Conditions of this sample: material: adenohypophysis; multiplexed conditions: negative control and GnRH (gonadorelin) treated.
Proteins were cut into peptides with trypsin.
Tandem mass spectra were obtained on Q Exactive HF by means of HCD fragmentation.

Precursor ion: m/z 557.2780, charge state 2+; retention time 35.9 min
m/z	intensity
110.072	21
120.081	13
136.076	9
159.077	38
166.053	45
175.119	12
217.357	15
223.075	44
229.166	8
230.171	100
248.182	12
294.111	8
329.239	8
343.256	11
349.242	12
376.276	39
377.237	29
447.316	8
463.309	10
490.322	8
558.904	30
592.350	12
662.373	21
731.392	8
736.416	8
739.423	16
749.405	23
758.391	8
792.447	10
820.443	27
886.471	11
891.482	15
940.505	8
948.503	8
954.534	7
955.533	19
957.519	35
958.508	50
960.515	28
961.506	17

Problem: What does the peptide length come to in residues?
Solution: Its length is 9 residues.

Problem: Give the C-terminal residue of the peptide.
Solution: M = methionine.

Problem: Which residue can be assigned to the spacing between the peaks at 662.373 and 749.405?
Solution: The gap comes to 87.032. The residue that fits is serine (S), residue mass 87.032.

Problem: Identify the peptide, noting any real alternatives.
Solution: (tmt)-FLGDSAAGM(ox) (firm, 99%)

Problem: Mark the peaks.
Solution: 166.05 y1, 223.08 y2, 294.11 y3, 377.24 b1, 490.32 b2, 662.37 b4, 749.41 b5, 820.44 b6, 891.48 b7, 948.50 b8, 159.08 y2-CH4SO, 731.39 b5-H2O, 349.24 a1, 792.45 a6, 120.08 immonium F, 230.17 intact tag

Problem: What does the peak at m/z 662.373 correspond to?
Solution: The signal at m/z 662.373 corresponds to b4, namely the first 4 residues (FLGD), charge 1+.

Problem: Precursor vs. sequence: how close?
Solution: The theoretical m/z is 557.2760, which gives an error of +3.5 ppm.